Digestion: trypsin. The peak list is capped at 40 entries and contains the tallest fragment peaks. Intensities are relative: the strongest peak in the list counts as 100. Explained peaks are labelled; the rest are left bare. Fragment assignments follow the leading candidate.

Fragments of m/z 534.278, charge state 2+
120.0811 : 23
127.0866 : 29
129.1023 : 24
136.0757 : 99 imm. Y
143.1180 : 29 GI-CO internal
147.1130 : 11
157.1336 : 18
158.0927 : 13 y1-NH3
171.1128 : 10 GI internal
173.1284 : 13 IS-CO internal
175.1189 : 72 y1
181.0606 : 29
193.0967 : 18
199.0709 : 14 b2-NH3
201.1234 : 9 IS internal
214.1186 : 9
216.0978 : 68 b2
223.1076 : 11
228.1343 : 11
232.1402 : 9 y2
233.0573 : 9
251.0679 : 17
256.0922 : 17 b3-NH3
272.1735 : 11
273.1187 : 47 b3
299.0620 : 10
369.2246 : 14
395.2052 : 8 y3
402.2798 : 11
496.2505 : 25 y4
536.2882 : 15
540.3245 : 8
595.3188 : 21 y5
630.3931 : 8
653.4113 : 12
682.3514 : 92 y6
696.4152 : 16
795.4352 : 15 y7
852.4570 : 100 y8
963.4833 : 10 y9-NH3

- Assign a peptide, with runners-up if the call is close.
  SQGISVTYGR [very strong, 99%]

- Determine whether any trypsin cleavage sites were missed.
  No missed cleavages.

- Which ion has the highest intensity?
  m/z 852.4570 corresponds to y8, i.e. the last 8 residues (GISVTYGR), charge 1+.

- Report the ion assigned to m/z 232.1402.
  The ion y2 gives the peak at m/z 232.1402; it corresponds to the last 2 residues (GR), charge 1+.